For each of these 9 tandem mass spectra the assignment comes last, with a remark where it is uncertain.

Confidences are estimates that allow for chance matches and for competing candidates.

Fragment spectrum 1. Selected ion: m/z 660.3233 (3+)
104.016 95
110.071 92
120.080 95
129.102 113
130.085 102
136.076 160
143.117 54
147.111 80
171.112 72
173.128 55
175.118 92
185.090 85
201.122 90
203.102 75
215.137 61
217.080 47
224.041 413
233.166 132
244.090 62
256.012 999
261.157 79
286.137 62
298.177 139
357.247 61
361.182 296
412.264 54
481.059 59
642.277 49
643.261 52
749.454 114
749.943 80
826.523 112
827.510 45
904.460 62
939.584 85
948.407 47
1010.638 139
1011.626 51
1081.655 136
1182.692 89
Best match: no peptide assigned
Neutral mass: 1977.948 Da

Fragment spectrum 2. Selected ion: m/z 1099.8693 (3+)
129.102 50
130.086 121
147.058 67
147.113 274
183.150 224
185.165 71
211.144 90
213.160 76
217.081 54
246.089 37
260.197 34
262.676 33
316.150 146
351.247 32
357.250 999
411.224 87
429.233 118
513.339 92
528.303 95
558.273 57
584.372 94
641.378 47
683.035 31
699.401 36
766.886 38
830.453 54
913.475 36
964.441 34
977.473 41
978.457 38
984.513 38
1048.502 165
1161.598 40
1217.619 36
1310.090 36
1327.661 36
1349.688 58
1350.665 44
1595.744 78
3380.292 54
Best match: unidentified
Neutral mass: 3296.586 Da

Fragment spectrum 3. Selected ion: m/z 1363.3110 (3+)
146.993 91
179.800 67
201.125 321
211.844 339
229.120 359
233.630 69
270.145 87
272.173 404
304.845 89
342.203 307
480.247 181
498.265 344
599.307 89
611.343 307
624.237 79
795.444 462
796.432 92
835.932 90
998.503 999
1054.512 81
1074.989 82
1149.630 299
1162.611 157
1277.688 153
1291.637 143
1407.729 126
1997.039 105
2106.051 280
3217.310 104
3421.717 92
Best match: DLISSLMNSESAEEEETVQPEVTYEQPKEPVTPEPR (probable, 90%)
Calculated monoisotopic mass: 4086.9103 Da
Precursor mass error: +0.2 ppm
Protein: Flagellar motor switch phosphatase FliY (fliY, P24073)
Species: Bacillus subtilis
Neutral mass: 4086.911 Da
Residues the ladder does not order: D1-L2, S4-E14, T17-Q19, P20-V22, T23-E25, P27-E29, P30-V31, P33-E34, P35-R36
Assigned peaks: 201.13 [a2]; 229.12 [b2]; 272.17 [y2]; 342.20 [b3]; 480.25 [y4-H2O]; 498.27 [y4]; 599.31 [y5]; 611.34 [b6-H2O]; 795.44 [y7]; 835.93 [y14++]; 998.50 [y17++]; 1149.63 [y10]; 1162.61 [y20++]; 1277.69 [y11]; 1291.64 [y22++]; 2106.05 [y18-H2O]

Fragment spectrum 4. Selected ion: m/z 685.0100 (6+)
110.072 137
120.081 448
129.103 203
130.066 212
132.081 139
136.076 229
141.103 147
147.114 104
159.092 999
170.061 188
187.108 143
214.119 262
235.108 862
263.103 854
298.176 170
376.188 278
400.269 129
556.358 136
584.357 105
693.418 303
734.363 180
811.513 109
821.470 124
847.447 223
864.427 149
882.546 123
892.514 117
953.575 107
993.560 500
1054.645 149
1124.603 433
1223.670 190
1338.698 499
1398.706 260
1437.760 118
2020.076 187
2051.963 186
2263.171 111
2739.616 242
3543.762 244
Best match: DFLWGGALAAHQFEGGWNQGGKGPSVVDVMTAGAHGVPRK (probable, 90%)
Calculated monoisotopic mass: 4104.0177 Da
Precursor mass error: -0.3 ppm
Protein: Aryl-phospho-beta-D-glucosidase BglA (bglA, P42973)
Species: Bacillus subtilis
Neutral mass: 4104.016 Da
Residues the ladder does not order: D1-F2, G5-Q19, G20-V26, G33-A34, G36-V37, P38-R39
Assigned peaks: 110.07 [imm. H]; 120.08 [imm. F]; 129.10 [y1-H2O]; 147.11 [y1]; 159.09 [imm. W]; 187.11 [SV internal]; 235.11 [a2]; 263.10 [b2]; 298.18 [y9+++]; 376.19 [b3]; 400.27 [y3]; 556.36 [y5]; 693.42 [y6]; 821.47 [y8]; 892.51 [y9]; 993.56 [y10]; 1124.60 [y11]; 1223.67 [y12]; 1338.70 [y13]; 1437.76 [y14]; 2020.08 [y21]; 3543.76 [y36]

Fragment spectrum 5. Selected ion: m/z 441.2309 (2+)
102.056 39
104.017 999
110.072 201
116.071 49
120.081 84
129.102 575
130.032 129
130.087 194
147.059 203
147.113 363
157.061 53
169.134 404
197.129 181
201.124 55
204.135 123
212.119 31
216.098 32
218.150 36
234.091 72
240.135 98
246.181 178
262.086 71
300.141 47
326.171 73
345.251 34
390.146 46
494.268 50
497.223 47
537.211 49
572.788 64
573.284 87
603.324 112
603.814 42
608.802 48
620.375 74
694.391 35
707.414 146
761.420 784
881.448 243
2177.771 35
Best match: C[+71.0371]SQFVVK (probable, 90%)
Protein: Uncharacterized protein YtfP (ytfP, Q795R8)
Species: Bacillus subtilis
Neutral mass: 880.447 Da
Assigned peaks: 120.08 [imm. F]; 129.10 [y1-H2O]; 130.09 [y1-NH3]; 147.06 [a1]; 147.11 [y1]; 234.09 [a2]; 246.18 [y2]; 262.09 [b2]; 345.25 [y3]; 390.15 [b3]; 537.21 [b4]; 620.38 [y5]; 707.41 [y6]

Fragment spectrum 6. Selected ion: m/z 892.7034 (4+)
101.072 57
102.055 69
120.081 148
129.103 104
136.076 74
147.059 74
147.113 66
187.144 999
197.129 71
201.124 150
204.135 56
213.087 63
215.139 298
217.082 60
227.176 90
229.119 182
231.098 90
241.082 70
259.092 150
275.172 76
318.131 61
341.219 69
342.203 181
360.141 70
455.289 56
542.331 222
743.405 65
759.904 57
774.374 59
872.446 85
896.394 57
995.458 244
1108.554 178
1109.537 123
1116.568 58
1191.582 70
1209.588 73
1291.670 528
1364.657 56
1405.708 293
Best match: unidentified
Neutral mass: 3566.784 Da

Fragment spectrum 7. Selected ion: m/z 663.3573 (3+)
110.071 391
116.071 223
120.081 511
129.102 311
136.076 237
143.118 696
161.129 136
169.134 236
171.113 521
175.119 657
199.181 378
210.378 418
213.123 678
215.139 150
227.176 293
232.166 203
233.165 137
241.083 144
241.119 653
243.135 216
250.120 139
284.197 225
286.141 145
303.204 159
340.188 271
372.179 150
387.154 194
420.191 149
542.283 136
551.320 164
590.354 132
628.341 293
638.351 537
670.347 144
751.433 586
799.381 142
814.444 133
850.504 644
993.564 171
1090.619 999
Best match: none found
Neutral mass: 1987.050 Da

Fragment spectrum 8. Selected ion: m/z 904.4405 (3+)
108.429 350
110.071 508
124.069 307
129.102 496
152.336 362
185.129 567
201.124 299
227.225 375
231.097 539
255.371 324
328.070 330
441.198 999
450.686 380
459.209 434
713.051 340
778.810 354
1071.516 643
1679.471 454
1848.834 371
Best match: unidentified
Neutral mass: 2710.300 Da

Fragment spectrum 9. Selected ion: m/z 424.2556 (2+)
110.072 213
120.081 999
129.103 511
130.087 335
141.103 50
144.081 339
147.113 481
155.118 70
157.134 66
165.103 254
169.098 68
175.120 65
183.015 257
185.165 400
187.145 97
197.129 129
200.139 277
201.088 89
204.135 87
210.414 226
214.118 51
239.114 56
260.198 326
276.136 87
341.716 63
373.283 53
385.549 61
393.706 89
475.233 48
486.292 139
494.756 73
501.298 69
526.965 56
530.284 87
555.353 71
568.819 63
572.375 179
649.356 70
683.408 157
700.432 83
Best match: FQQAILK (probable, 85%)
Calculated monoisotopic mass: 846.4963 Da
Precursor mass error: +0.4 ppm
Protein: Uncharacterized protein YpgR (ypgR, P54169)
Species: Bacillus subtilis
Neutral mass: 846.497 Da
Residues the ladder does not order: Q3-A4
Assigned peaks: 120.08 [imm. F]; 129.10 [y1-H2O]; 130.09 [y1-NH3]; 147.11 [y1]; 260.20 [y2]; 276.14 [b2]; 373.28 [y3]; 475.23 [b4]; 555.35 [y5-NH3]; 572.38 [y5]; 683.41 [y6-NH3]; 700.43 [y6]

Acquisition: Origin (species): Bacillus subtilis subsp. subtilis str. 168. The digest was prepared with trypsin. Measured on Q Exactive.